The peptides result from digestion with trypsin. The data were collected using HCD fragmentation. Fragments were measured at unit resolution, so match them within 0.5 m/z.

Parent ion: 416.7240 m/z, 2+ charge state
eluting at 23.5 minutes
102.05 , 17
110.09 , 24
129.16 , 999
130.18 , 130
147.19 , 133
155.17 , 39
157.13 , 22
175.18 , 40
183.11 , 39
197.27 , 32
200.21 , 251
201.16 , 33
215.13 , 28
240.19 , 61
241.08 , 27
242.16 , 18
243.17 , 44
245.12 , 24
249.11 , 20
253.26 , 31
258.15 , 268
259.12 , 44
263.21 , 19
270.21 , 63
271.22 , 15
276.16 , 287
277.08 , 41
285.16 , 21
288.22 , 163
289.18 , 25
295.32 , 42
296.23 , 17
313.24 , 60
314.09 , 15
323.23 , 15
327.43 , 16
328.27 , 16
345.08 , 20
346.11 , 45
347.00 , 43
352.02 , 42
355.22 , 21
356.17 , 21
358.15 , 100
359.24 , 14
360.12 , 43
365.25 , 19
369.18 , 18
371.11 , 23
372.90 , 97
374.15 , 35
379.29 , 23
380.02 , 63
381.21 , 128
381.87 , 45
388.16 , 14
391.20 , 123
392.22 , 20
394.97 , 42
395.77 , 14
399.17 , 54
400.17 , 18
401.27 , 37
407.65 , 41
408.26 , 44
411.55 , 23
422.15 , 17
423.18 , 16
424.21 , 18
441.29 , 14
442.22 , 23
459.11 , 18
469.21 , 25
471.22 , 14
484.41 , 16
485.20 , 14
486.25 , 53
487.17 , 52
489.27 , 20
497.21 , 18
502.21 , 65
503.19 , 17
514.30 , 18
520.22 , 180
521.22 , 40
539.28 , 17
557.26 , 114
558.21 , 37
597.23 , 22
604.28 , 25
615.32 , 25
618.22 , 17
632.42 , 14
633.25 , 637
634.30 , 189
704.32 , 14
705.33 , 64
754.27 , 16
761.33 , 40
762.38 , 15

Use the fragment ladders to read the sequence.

Since the precursor at m/z 416.7240 has charge 2+, its neutral mass is 831.433 Da.

y ions read from the C-terminal end; the starting point is water plus a proton (19.018):
y1 147.19: +128.17 = K/Q
y2 276.16: +128.97 = E
y3 391.20: +115.04 = D
y4 520.22: +129.02 = E
y5 633.25: +113.03 = L/I
y6 761.33: +128.08 = K/Q
Final y -> MH+: 71.11 = A

b ladder from the N-terminus, baseline proton = 1.007:
b2 200.21: +199.20 = possibly A + K/Q
b3 313.24: +113.03 = L/I
b4 442.22: +128.98 = E
b5 557.26: +115.04 = D
From the end of the b ladder to the whole peptide (MH+, less water): 257.17 = possibly A + W, or C(+57.02) + P, or E + K/Q, or R + T

The match is AKIEDEK (calculated mass 831.434 Da). Telling L from I or K from Q takes more than these masses.

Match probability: 99%
Peak assignments:
- 147.19: y_1
- 276.16: y_2
- 391.20: y_3
- 520.22: y_4
- 633.25: y_5
- 761.33: y_6
- 381.21: y_6²⁺
- 200.21: b_2
- 313.24: b_3
- 442.22: b_4
- 557.26: b_5
- 129.16: y_1-H2O
- 258.15: y_2-H2O
- 502.21: y_4-H2O
- 615.32: y_5-H2O
- 183.11: b_2-NH3
- 295.32: b_3-H2O
- 285.16: a_3
- 392.22: y_3+i
- 521.22: y_4+i
- 558.21: b_5+i
- 634.30: y_5+i
- 762.38: y_6+i